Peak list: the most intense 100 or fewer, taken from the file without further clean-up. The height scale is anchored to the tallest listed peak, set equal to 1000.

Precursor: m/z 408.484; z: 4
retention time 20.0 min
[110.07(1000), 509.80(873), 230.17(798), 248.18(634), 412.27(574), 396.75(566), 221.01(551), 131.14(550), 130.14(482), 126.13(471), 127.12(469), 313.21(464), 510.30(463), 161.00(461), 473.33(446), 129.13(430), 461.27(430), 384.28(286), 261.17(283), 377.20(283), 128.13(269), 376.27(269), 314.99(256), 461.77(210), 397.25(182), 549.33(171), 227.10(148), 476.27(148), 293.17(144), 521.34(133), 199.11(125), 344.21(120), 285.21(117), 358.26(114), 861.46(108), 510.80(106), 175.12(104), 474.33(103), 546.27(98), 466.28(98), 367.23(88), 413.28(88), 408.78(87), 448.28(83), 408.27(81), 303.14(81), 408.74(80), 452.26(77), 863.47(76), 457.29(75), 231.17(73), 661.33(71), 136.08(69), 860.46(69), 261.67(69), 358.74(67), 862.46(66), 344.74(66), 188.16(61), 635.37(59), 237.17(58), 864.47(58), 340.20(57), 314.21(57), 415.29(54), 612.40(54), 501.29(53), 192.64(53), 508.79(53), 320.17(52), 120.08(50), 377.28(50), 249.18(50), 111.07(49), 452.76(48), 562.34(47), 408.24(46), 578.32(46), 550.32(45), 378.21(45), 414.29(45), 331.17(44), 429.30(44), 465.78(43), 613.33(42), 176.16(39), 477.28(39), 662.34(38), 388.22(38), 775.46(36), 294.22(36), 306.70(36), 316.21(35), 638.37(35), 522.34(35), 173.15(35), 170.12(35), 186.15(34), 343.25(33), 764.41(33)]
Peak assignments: 376.27: y1, 473.33: y2, 237.17: y2^2+, 396.75: y4^2+, 461.27: y5^2+, 509.80: y6^2+, 340.20: y6^3+, 578.32: y7^2+, 377.20: b1, 476.27: b2, 613.33: b3, 358.26: y1-H2O, 612.40: y3-NH3, 306.70: y3-NH3^2+, 775.46: y4-NH3, 452.26: y5-H2O^2+, 501.29: y6-NH3^2+, 412.27: b2-CH4SO, 549.33: b3-CH4SO, 448.28: a2, 546.27: PEYR internal, 110.07: imm(H), 136.08: imm(Y), 230.17: whole tag, 126.13: reporter ion, 127.12: reporter ion, 128.13: reporter ion, 129.13: reporter ion, 130.14: reporter ion, 131.14: reporter ion, 111.07: imm(H) isotope, 231.17: whole tag isotope, 377.28: y1 isotope, 378.21: b1 isotope, 397.25: y4^2+ isotope, 413.28: b2-CH4SO isotope, 452.76: y5-H2O^2+ isotope, 461.77: y5^2+ isotope, 474.33: y2 isotope, 477.28: b2 isotope, 510.30: y6^2+ isotope, 510.80: y6^2+ 2nd isotope
Best candidate: (+229.16)-M(+15.99)VHPEYRPK(+229.16)
Confidence: 99%
Chemical formula: C68[13C]8H121N17[15N]2O18S
Share of listed intensity explained: 63%
Bond coverage: 7 of 8
Measured neutral mass: 1629.907 Da
Specificity: one end was not made by the enzyme
Order taken from the database: Y6-R7

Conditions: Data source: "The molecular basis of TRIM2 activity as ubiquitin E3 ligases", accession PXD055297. Species listed for the study: Homo sapiens and Mus musculus. The sample: method: TMT isobaric labelling, high pH reversed-phase fractionation, nanoLC-MS/MS DDA; fraction: fraction 3. Proteins were cut into peptides with trypsin. The fragmentation method was HCD.